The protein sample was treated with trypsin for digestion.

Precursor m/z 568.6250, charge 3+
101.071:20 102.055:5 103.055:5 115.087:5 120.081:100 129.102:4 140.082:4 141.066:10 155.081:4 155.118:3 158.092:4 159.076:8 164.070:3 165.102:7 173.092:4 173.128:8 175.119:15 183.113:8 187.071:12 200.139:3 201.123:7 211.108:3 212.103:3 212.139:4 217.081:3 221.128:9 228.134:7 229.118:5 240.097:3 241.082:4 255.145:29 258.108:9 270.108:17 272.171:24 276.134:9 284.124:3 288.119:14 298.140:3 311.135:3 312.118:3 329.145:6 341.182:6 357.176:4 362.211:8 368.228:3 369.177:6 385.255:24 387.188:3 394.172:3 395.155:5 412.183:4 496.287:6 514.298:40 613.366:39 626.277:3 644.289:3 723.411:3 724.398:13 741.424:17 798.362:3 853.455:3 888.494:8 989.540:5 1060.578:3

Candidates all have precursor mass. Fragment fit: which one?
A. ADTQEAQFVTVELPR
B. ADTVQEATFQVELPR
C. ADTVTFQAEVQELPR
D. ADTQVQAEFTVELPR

B, which is ADTVQEATFQVELPR. Matched fragment ions of the b and y series: 7 for A, 13 for B, 8 for C and 7 for D.

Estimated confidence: 99%
Annotated peaks:
Q immonium 101.071
E immonium 102.055
F immonium 120.081
int(AT-H2O) 155.081
y1-NH3 158.092
a2 159.076
int(AT) 173.092
int(TV-CO) 173.128
y1 175.119
int(TV-H2O) 183.113
b2 187.071
int(VQ-CO) 200.139
int(TV) 201.123
int(VE-H2O) 211.108
int(DT) 217.081
int(VQ) 228.134
int(VE) 229.118
int(QE-H2O) 240.097
y2-NH3 255.145
int(QE) 258.108
b3-H2O 270.108
y2 272.171
int(FQ) 276.134
b3 288.119
int(QEA-H2O) 311.135
int(QEA) 329.145
int(VQE) 357.176
y6-H2O^2+ 362.211
y3-NH3 368.228
b4-H2O 369.177
y3 385.255
b4 387.188
y4-H2O 496.287
y4 514.298
y5 613.366
b6-H2O 626.277
b6 644.289
y6-H2O 723.411
y6-NH3 724.398
y6 741.424
b8-H2O 798.362
y7 888.494
y8 989.540
y9 1060.578